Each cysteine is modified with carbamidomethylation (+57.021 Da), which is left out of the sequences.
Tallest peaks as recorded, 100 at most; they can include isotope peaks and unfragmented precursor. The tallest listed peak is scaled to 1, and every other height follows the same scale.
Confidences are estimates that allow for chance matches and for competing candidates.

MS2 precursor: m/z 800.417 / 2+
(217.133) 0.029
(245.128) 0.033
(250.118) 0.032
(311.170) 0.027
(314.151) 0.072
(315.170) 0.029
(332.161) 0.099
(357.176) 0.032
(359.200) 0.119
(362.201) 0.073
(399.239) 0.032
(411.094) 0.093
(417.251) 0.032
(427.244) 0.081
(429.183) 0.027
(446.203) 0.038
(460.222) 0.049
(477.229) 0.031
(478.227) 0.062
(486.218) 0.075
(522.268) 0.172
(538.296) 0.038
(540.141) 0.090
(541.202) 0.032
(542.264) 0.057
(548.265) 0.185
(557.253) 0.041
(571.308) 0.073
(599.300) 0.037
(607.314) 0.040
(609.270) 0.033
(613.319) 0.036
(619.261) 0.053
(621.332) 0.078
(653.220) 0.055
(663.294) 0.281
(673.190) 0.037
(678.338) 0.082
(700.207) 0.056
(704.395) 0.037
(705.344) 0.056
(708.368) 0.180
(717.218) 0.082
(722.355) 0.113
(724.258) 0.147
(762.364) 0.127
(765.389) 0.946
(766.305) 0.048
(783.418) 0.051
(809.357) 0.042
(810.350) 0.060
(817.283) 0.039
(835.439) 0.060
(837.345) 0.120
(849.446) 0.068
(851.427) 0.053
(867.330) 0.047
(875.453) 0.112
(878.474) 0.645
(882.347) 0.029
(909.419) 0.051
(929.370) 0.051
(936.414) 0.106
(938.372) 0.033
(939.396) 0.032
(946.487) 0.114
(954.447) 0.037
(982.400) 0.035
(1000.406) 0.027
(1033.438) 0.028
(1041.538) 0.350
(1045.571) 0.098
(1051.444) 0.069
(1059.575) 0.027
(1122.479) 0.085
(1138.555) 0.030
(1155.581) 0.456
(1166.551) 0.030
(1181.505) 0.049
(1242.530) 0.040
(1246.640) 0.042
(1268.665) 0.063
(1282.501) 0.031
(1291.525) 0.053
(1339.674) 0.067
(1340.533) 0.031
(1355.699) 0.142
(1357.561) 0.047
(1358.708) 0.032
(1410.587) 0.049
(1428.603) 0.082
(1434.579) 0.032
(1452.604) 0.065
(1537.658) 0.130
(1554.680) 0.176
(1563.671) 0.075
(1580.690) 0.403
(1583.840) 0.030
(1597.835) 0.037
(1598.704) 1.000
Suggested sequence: LMSINYLGSVYPSR
Reliability: almost certain
Chemical formula: C72H114N18O21S
Calculated mass: 1598.8127 Da
Explained intensity: 37%
Cleavages seen: 10 of 13
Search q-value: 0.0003
Protein match: 3-ketodihydrosphingosine reductase (Kdsr, Q6GV12)
Residues: 141-154
Protein's organism: Mus musculus
Measured neutral mass: 1598.819 Da
Peaks accounted for: 314.15 b3-H2O, 332.16 b3, 359.20 y3, 478.23 int(SINY), 522.27 y4, 542.26 b5-NH3, 621.33 y5, 708.37 y6, 722.36 b6, 765.39 y7, 835.44 b7, 878.47 y8, 1041.54 y9, 1138.56 y10-NH3, 1155.58 y10, 1268.67 y11, 1355.70 y12

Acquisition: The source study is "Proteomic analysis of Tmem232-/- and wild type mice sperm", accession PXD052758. Taxonomy: Mus musculus. Conditions of this sample: material: sperm from caudal epididymis; time: 8 weeks old; multiplexed genotypes: Tmem232 knockout and wild type. For digestion, trypsin was used. Instrument of acquisition: timsTOF Pro. Where isotope peaks gave a fragment's charge, it was converted to its singly charged m/z.